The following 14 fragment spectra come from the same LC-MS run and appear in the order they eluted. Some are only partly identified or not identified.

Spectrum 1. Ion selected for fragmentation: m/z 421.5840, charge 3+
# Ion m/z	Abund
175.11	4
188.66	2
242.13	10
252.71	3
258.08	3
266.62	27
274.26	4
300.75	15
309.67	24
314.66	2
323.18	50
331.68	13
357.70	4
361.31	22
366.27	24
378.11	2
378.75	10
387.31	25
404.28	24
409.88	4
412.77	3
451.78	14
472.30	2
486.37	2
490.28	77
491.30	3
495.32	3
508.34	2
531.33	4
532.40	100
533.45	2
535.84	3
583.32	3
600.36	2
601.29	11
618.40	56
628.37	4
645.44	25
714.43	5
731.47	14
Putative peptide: [+304.2071]-VQIQESVR - 99%
Source protein: Phosphoribosyl pyrophosphate synthase-associated protein 2 (PRPSAP2, O60256)
Location: 61-68
Precursor neutral mass: 1261.730 Da
Residues whose order the peaks leave open: none
Peak labels: 175.11 [y1], 274.26 [y2], 300.75 [y5-H2O++], 309.67 [y5++], 323.18 [b3++], 361.31 [y3], 366.27 [y6++], 387.31 [b4++], 404.28 [b1], 451.78 [b5++], 472.30 [y4-H2O], 486.37 [b6-H2O++], 490.28 [y4], 491.30 [y4 isotope], 495.32 [b6++], 532.40 [b2], 533.45 [b2 isotope], 535.84 [b7-H2O++], 600.36 [y5-H2O], 618.40 [y5], 628.37 [b3-NH3], 645.44 [b3], 714.43 [y6-NH3], 731.47 [y6]

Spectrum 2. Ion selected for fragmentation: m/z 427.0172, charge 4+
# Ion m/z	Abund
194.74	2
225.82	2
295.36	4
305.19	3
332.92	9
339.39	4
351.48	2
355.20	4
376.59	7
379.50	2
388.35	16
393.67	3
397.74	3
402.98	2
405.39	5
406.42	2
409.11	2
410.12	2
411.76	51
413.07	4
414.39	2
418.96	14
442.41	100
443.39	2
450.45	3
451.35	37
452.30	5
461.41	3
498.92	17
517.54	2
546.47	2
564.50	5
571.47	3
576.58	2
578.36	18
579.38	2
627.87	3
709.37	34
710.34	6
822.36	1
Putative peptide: [+304.2071]-SGEMIK[+304.2071]K[+304.2071] - 95%
Source protein: Far upstream element-binding protein 2 (KHSRP, Q92945)
Location: 341-347
Precursor neutral mass: 1704.040 Da
Residues whose order the peaks leave open: S1-E3
Peak labels: 355.20 [b4++], 411.76 [b5++], 442.41 [y2++], 451.35 [y1], 452.30 [y1 isotope], 498.92 [y3++], 564.50 [y4++], 578.36 [b3], 579.38 [b3 isotope], 627.87 [b6++], 709.37 [b4], 710.34 [b4 isotope], 822.36 [b5]

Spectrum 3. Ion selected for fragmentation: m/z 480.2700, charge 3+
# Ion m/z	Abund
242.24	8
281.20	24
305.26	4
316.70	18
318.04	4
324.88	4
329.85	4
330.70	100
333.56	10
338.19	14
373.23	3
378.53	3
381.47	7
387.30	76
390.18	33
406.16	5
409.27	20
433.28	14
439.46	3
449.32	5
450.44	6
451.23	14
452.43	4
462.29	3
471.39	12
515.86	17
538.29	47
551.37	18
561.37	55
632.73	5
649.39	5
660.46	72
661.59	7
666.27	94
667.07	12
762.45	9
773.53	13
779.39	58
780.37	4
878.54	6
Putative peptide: [+304.2071]-QQVLQEAYR - 99%
Source protein: Arsenite methyltransferase (AS3MT, Q9HBK9)
Location: 165-173
Precursor neutral mass: 1437.788 Da
Residues whose order the peaks leave open: Y8-R9
Peak labels: 281.20 [b2++], 330.70 [b3++], 333.56 [y5++], 338.19 [y2], 387.30 [b4++], 390.18 [y6++], 409.27 [y3], 433.28 [b1], 451.23 [b5++], 515.86 [b6++], 538.29 [y4], 551.37 [b7++], 561.37 [b2], 660.46 [b3], 661.59 [b3 isotope], 666.27 [y5], 762.45 [y6-NH3], 773.53 [b4], 779.39 [y6], 780.37 [y6 isotope], 878.54 [y7]

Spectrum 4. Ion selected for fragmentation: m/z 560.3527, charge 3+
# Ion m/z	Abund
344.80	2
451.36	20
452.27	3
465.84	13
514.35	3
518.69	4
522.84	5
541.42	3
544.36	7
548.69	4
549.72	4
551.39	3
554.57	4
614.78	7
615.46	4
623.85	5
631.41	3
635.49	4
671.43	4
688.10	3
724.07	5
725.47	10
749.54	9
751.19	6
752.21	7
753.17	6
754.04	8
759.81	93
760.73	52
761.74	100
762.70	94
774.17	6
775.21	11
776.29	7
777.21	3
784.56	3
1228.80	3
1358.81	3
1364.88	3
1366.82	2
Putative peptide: [+304.2071]-LNRIENALK[+304.2071] - 90%
Source protein: Signal recognition particle subunit SRP72 (SRP72, O76094)
Location: 91-99
Precursor neutral mass: 1678.036 Da
Residues whose order the peaks leave open: N2-R3, I4-E5, A7-L8
Peak labels: 344.80 [b3++], 451.36 [y1], 452.27 [y1 isotope], 465.84 [b5++], 522.84 [b6++], 554.57 [p-H2O+++], 614.78 [b8++], 631.41 [y8++], 635.49 [y3], 671.43 [b3-NH3], 749.54 [y4], 784.56 [b4-NH3], 1228.80 [b8]

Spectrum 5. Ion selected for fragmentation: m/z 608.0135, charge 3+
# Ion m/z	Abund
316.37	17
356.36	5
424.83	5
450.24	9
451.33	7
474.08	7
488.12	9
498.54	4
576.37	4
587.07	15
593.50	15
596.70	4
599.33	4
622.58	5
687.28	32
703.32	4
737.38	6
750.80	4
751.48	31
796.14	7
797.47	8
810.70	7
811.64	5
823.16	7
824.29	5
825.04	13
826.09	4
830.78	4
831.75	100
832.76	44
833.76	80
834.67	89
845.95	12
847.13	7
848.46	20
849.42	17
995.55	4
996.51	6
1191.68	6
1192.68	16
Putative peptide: [+304.2071]-LGRPVFPTAEQFR - 99%
Source protein: Alpha-L-iduronidase (IDUA, P35475)
Location: 490-502
Precursor neutral mass: 1821.019 Da
Residues whose order the peaks leave open: L1-R3, P4-V5, Q11-R13
Peak labels: 316.37 [b3++], 424.83 [y7++], 450.24 [y3], 488.12 [b6++], 498.54 [y8++], 587.07 [b8++], 596.70 [y10++], 622.58 [b9++], 687.28 [b10++], 751.48 [y6], 810.70 [b5-NH3], 848.46 [y7], 995.55 [y8], 1191.68 [y10]

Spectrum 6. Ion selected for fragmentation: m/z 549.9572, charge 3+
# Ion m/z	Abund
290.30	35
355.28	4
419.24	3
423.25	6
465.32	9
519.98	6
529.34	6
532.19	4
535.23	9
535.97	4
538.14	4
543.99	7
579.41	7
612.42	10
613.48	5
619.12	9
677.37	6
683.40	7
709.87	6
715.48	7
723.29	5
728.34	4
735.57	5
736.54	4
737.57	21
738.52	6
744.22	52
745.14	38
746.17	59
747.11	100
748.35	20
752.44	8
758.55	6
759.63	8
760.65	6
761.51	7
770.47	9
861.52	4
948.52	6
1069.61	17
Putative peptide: [+304.2071]-C[+57.0215]FASLADRFTR - 99%
Source protein: E3 ubiquitin-protein ligase HECTD1 (HECTD1, Q9ULT8)
Location: 209-219
Precursor neutral mass: 1646.850 Da
Residues whose order the peaks leave open: L5-D7, F9-T10
Peak labels: 290.30 [y4++], 423.25 [y3], 465.32 [b1], 535.23 [b7++], 579.41 [y4], 612.42 [b2], 677.37 [y5-NH3], 683.40 [b3], 737.57 [b10++], 752.44 [b4-H2O], 770.47 [b4], 861.52 [y7-NH3], 948.52 [y8-NH3], 1069.61 [b7]

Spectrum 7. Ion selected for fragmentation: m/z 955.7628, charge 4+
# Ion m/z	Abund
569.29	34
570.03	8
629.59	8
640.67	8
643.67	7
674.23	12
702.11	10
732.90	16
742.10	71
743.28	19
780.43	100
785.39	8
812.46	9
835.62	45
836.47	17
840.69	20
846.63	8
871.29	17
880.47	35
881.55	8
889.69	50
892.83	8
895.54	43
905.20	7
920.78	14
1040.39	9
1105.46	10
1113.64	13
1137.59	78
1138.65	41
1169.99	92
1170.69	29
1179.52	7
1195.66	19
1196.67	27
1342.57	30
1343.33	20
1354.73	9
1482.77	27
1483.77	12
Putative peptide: [+304.2071]-SHGPAAK[+304.2071]PTLPVATTTAQPTFPC[+57.0215]PDC[+57.0215]GK[+304.2071] - 90%
Source protein: Zinc finger protein 576 (ZNF576, Q9H609)
Location: 92-119
Precursor neutral mass: 3819.022 Da
Residues whose order the peaks leave open: S1-K7, T9-L10, P11-Q18, P19-F21, P24-K28
Peak labels: 569.29 [y7++], 629.59 [b7++], 742.10 [y10++], 780.43 [b18+++], 785.39 [b10++], 880.47 [y5], 881.55 [y5 isotope], 895.54 [b21+++], 1040.39 [y6], 1137.59 [y7], 1138.65 [y7 isotope], 1169.99 [b18++], 1342.57 [b21++], 1354.73 [b8], 1482.77 [y10], 1483.77 [y10 isotope]

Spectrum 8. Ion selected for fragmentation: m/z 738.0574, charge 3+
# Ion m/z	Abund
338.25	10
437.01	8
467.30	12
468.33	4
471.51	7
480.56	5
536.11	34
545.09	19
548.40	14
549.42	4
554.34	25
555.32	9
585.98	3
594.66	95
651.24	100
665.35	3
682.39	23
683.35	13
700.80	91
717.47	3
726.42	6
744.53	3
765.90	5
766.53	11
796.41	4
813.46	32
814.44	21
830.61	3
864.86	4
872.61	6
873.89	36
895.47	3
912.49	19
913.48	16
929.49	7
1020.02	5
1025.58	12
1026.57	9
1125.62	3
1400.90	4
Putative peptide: [+304.2071]-ATAPVQSEVLVMQSEYR - 99%
Source protein: Msx2-interacting protein (SPEN, Q96T58)
Location: 3169-3185
Precursor neutral mass: 2211.150 Da
Residues whose order the peaks leave open: A1-A3, P4-V5, S7-E8, Y16-R17
Peak labels: 338.25 [y2], 437.01 [b6++], 467.30 [y3], 468.33 [y3 isotope], 536.11 [b8-H2O++], 545.09 [b8++], 548.40 [b3], 549.42 [b3 isotope], 554.34 [y4], 555.32 [y4 isotope], 594.66 [b9++], 651.24 [b10++], 665.35 [y5-NH3], 682.39 [y5], 683.35 [y5 isotope], 700.80 [b11++], 744.53 [b5], 765.90 [b12++], 796.41 [y6-NH3], 813.46 [y6], 814.44 [y6 isotope], 872.61 [b6], 873.89 [b14++], 895.47 [y7-NH3], 912.49 [y7], 1025.58 [y8], 1026.57 [y8 isotope]

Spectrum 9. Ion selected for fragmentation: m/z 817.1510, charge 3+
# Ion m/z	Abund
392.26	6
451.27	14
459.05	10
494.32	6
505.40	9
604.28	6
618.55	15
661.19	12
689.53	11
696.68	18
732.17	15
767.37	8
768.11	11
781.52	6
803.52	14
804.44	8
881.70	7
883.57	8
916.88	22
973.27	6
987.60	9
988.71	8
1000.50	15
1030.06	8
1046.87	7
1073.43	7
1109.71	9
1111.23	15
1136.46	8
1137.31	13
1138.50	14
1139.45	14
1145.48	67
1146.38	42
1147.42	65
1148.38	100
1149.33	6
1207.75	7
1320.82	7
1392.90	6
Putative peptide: [+304.2071]-SLIANLAAANC[+57.0215]YK[+304.2071]K[+304.2071] - 99%
Source protein: Adenosine kinase (ADK, P55263)
Location: 150-163
Precursor neutral mass: 2448.431 Da
Residues whose order the peaks leave open: N10-C11
Peak labels: 392.26 [b1], 451.27 [y1], 459.05 [b6++], 494.32 [b7++], 505.40 [b2], 618.55 [b3], 661.19 [y5++], 689.53 [b4], 696.68 [y6++], 732.17 [y7++], 767.37 [y8++], 803.52 [b5], 804.44 [b5 isotope], 883.57 [y2], 916.88 [y11++], 973.27 [y12++], 987.60 [b7], 1000.50 [b13++], 1030.06 [y13++], 1046.87 [y3], 1320.82 [y5]

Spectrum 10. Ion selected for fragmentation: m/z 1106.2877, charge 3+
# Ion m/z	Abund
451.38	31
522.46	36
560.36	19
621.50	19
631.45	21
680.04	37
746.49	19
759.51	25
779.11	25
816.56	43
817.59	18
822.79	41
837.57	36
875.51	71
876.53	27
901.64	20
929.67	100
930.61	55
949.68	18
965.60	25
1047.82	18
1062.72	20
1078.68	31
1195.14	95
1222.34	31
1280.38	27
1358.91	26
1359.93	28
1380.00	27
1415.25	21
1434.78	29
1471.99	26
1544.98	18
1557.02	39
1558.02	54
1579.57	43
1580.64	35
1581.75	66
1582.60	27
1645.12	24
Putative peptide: [+304.2071]-ALAAQGLPVSC[+57.0215]TAESPTPQALATGIRK[+304.2071] - 99%
Source protein: Uroporphyrinogen-III synthase (Mgu, P10746)
Location: 231-257
Precursor neutral mass: 3315.841 Da
Residues whose order the peaks leave open: A1-L2, P8-A13, P16-T17, P18-A20, A22-R26
Peak labels: 451.38 [y1], 560.36 [b3], 631.45 [b4], 680.04 [y10++], 759.51 [b5], 779.11 [y12++], 816.56 [b6], 817.59 [b6 isotope], 822.79 [y13++], 837.57 [b14++], 901.64 [a7], 929.67 [b7 or b16++], 949.68 [y6], 1062.72 [y7], 1195.14 [y20++], 1358.91 [y10], 1359.93 [y10 isotope], 1415.25 [y25++], 1544.98 [b13], 1557.02 [y12]

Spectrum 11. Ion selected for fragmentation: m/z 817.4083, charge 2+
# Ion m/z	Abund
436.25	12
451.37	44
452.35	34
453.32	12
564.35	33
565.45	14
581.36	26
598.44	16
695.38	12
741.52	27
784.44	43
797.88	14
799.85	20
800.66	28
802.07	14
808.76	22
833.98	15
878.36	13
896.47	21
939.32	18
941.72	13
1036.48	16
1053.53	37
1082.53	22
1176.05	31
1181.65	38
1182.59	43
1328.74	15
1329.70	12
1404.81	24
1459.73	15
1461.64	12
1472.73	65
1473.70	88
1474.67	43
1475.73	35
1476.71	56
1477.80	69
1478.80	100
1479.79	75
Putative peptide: [+304.2071]-FENNSWVFMR - 99%
Source protein: mRNA-capping enzyme (RNGTT, O60942)
Location: 519-528
Precursor neutral mass: 1632.802 Da
Residues whose order the peaks leave open: N4-S5
Peak labels: 436.25 [y3-NH3], 581.36 [b2], 695.38 [b3], 808.76 [p-H2O++], 896.47 [b5], 1036.48 [y8-NH3], 1053.53 [y8], 1082.53 [b6], 1181.65 [b7], 1182.59 [y9], 1328.74 [b8], 1329.70 [b8 isotope], 1459.73 [b9]

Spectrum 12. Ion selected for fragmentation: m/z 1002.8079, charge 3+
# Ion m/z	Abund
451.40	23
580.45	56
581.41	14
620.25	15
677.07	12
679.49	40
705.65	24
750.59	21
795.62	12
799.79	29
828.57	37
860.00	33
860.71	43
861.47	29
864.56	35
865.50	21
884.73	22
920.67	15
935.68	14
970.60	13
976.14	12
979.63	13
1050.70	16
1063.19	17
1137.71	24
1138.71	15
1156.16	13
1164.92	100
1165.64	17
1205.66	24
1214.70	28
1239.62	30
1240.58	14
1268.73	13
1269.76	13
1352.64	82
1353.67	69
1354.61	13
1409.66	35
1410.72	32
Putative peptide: [+304.2071]-DC[+57.0215]QESDEALGPTMMSWNAVEK[+304.2071] - 99%
Source protein: Serine/threonine-protein kinase greatwall (MASTL, Q96GX5)
Location: 326-346
Precursor neutral mass: 3005.402 Da
Residues whose order the peaks leave open: D1-A8, P11-M13
Peak labels: 451.40 [y1], 580.45 [y2], 581.41 [y2 isotope], 677.07 [b9++], 679.49 [y3], 705.65 [b10++], 750.59 [y4], 795.62 [b12-H2O++], 799.79 [y11++], 864.56 [y5], 865.50 [y5 isotope], 884.73 [y13++], 935.68 [b14++], 1050.70 [y6], 1063.19 [b16-H2O++], 1137.71 [y7], 1138.71 [y7 isotope], 1164.92 [b18++], 1239.62 [b8], 1240.58 [b8 isotope], 1268.73 [y8], 1269.76 [y8 isotope], 1352.64 [b9], 1353.67 [b9 isotope], 1409.66 [b10], 1410.72 [b10 isotope]

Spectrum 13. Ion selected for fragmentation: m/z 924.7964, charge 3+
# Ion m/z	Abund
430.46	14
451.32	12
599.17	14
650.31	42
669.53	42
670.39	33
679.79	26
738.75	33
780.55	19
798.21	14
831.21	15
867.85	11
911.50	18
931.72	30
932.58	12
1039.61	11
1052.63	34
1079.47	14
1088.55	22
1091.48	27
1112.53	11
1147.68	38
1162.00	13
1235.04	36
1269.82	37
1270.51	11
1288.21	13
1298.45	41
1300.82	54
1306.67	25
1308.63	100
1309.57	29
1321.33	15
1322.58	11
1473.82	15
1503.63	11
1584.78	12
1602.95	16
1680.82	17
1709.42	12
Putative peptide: [+304.2071]-TADRQYMEGFNDELEAFK[+304.2071] - 99%
Source protein: Hsp90 co-chaperone Cdc37 (CDC37, Q16543)
Location: 243-260
Precursor neutral mass: 2771.367 Da
Residues whose order the peaks leave open: T1-D3, R4-Y6, G9-F10, N11-E13, L14-E15, A16-F17
Peak labels: 451.32 [y1], 650.31 [b8++], 669.53 [y3], 780.55 [y4-H2O], 867.85 [y12++], 911.50 [y5], 931.72 [b13++], 1039.61 [b6], 1052.63 [b15++], 1079.47 [b16-H2O++ or b16-NH3++], 1091.48 [y15++], 1162.00 [b17++], 1269.82 [y8], 1473.82 [y10], 1503.63 [b10], 1584.78 [y11-H2O], 1602.95 [y11]

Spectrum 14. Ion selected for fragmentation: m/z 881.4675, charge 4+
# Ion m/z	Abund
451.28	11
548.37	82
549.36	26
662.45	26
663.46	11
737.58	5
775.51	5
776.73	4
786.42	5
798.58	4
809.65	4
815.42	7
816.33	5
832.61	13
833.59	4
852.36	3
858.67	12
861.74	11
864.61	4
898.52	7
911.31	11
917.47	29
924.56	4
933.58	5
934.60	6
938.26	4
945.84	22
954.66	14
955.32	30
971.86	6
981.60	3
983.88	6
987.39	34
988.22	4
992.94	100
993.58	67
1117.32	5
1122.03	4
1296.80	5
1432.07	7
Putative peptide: [+304.2071]-RASSLQTSPGSSSHLSPRPPLGSSLSPWWR - 60%
Precursor neutral mass: 3521.841 Da
Peak labels: 662.45 [b17+++], 861.74 [y15++], 954.66 [b26-H2O+++], 987.39 [y17++], 992.94 [b17++ or b27+++], 1296.80 [b23++]

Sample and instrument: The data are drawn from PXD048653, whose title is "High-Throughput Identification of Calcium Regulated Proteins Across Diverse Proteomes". Origin (species): Homo sapiens. Recorded for this sample: strain: HEK293T; material: cell lysate, soluble fraction after heating; treatment: thermal gradient 42-62 °C (PISA); fraction: 2. Digestion protease: trypsin. The instrument was Orbitrap Eclipse, and the fragmentation method was CID. Fragment m/z values are accurate only to about 0.5.